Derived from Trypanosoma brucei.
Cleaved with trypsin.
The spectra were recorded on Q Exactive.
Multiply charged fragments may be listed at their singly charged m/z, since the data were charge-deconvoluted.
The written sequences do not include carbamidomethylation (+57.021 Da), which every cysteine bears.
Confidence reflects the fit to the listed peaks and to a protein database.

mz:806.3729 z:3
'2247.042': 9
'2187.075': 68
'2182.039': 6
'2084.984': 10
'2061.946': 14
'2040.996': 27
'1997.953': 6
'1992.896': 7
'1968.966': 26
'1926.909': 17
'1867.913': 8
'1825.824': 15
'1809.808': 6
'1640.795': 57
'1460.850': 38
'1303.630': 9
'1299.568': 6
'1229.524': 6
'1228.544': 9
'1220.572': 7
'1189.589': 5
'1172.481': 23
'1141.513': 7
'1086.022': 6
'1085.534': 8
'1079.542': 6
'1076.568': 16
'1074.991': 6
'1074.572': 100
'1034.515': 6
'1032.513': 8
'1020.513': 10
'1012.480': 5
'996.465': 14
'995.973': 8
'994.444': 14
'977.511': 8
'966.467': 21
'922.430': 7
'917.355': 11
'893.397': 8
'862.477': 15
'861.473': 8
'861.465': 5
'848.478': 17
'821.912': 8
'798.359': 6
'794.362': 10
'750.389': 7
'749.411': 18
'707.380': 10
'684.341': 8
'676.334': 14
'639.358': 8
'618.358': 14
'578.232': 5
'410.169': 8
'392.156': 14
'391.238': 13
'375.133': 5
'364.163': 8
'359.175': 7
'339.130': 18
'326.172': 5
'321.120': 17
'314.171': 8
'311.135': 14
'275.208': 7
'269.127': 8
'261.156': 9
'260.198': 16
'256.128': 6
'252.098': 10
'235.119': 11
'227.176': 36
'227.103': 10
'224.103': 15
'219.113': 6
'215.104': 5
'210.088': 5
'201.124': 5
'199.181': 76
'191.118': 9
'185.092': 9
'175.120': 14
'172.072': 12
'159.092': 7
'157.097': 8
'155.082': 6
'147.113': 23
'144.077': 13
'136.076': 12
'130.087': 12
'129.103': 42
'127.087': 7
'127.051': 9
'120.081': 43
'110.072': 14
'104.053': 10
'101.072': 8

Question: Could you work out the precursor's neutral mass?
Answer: 2416.097 Da, found by subtracting 1.00728 from the m/z and multiplying the difference by 3.

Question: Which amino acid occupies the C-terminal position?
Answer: K, that is, lysine.

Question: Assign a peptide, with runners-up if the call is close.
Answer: NGPSAFQQHM(ox)NDPEVMNLMLK (99%)

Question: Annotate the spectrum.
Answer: 101.072 Q immonium, 104.053 M immonium, 110.072 H immonium, 120.081 F immonium, 129.103 y1-H2O+, 130.087 y1-NH3+, 144.077 a2+, 147.113 y1+, 172.072 b2+, 252.098 b3-NH3+, 256.128 internal-PSA, 260.198 y2+, 269.127 b3+, 326.172 internal-PEV, 339.130 b4-NH3+, 359.175 internal-MNL, 391.238 y3+, 410.169 b5-NH3+, 618.358 y5+, 684.341 internal-PEVMNL, 749.411 y6+, 794.362 y13++, 848.478 y7+, 922.430 y15++, 977.511 y8+, 995.973 y16++, 1074.572 y9+, 1074.991 y18++, 1189.589 y10+, 1303.630 y11+, 1825.824 y15-H2O+, 1997.953 y17-CH4SO+, 2061.946 y17+, 2084.984 y18-CH4SO+, 2182.039 y19-CH4SO+

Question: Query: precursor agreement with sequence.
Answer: Calculated m/z 806.3731 implies an error of -0.2 ppm.

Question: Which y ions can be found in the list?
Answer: y1, y2, y3, y5, y6, y7, y8, y9, y10, y11, y13, y15, y16, y17 and y18.

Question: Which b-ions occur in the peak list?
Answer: b2 and b3.